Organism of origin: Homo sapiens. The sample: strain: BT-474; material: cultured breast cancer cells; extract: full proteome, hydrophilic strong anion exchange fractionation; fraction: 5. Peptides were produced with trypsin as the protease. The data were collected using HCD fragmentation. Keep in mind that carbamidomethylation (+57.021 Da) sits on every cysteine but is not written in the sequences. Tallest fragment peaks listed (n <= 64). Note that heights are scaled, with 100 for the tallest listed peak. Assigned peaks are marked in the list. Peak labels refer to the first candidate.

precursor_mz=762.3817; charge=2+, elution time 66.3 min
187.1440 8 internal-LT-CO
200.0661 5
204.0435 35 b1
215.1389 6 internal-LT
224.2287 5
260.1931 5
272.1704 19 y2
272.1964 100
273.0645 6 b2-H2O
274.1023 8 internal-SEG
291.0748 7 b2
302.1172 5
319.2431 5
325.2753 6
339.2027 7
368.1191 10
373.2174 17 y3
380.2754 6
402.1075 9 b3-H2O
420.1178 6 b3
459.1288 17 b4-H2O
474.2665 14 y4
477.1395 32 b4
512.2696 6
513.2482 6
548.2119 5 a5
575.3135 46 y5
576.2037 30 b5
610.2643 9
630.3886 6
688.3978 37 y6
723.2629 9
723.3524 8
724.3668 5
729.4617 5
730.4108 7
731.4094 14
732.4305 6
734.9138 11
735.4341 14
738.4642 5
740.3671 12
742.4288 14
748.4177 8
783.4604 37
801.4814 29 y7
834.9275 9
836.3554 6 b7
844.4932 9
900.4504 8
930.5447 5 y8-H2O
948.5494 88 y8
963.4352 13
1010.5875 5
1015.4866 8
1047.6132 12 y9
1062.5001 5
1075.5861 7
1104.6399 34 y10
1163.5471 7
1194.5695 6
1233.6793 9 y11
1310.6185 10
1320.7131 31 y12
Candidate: [Carbamyl]-CSEGVFLLTTTPR (prob. 99%)
Mods: carbamylation on the N-terminus; Calculated monoisotopic mass: 1522.7450 Da; Precursor mass error: +2.5 ppm; Taxon: Homo sapiens; Precursor neutral mass: 1522.749 Da; Residues whose order the peaks leave open: P12-R13